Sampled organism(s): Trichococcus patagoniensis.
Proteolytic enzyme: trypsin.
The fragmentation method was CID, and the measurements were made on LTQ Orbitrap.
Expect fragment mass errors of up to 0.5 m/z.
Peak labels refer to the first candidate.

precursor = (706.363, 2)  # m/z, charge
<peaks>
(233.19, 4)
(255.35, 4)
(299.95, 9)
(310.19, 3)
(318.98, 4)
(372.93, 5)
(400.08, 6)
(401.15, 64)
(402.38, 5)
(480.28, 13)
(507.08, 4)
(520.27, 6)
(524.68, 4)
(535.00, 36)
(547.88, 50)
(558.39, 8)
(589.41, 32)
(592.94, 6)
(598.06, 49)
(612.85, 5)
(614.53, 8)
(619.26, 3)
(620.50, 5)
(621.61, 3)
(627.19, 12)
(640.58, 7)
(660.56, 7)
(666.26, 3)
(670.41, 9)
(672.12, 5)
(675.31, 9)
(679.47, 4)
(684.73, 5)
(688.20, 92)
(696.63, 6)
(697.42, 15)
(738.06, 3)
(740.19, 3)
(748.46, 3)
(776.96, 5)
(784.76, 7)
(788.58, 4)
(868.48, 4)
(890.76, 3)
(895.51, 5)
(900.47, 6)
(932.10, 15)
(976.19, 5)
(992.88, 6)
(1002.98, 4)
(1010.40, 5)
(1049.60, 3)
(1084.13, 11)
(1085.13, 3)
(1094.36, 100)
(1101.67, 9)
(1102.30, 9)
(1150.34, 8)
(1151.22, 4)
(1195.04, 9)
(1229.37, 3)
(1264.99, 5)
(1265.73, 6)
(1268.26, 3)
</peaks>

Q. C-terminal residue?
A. Lysine (K)

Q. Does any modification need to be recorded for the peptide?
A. None.

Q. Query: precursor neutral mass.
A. Mass (neutral) 1410.711 Da, computed as (m/z − 1.00728) × 2.

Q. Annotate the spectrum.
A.
b3-18: 299.95
y4: 480.28
y9^2: 547.88
y10^2: 598.06
y5: 627.19
b6: 672.12
parent-18^2: 697.42
y6: 740.19
b8: 932.10
y9: 1094.36
b10: 1102.30

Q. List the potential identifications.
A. DTTPEQLFAVYK
Assignment confidence: near certain

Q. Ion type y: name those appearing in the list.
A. y4, y5, y6, y9 and y10.

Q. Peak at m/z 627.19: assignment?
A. The ion observed at m/z 627.19 is y5. It represents the last 5 residues (FAVYK), charge 1+.

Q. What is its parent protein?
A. Pyruvate-ferredoxin/flavodoxin oxidoreductase (C8U37_108128, A0A2T5IL92), residues 370 to 381.

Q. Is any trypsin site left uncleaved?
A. No missed cleavages.